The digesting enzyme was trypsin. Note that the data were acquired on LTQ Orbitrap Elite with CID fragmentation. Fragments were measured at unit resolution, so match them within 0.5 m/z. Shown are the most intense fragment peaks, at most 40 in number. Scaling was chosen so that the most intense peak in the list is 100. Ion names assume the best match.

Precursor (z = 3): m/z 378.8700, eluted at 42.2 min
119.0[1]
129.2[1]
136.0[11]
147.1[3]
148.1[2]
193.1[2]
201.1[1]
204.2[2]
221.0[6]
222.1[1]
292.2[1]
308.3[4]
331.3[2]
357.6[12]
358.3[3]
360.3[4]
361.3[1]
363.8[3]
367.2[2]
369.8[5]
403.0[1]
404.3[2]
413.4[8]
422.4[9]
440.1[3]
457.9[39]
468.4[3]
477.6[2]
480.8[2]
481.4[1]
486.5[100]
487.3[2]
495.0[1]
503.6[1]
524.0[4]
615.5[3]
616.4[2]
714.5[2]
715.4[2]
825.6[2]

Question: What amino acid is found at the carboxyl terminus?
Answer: Lysine, written K.

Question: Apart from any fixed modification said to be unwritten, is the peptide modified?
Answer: No modification to report.

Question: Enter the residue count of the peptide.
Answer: Residue count: 10.

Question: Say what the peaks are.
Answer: y1 at 147.1; y3 at 331.3; y4 at 468.4; y5 at 615.5; y5²⁺ at 308.3; y6 at 714.5; y6²⁺ at 357.6; y7²⁺ at 422.4; y8²⁺ at 457.9; y9²⁺ at 486.5; b2 at 221.0; y7-H2O at 825.6; y7-H2O²⁺ at 413.4; a2 at 193.1; imm Y at 136.0; y5 isotope at 616.4

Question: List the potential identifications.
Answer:
* YGAEVFHALK 0.99

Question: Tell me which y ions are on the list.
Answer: y1, y3, y4, y5, y6, y7, y8 and y9.

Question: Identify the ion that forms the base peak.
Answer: At m/z 486.5: y9²⁺, corresponding to the last 9 residues (GAEVFHALK), charge 2+.

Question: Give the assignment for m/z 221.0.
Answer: The peak at m/z 221.0 is the ion b2, which here means the first 2 residues (YG), charge 1+.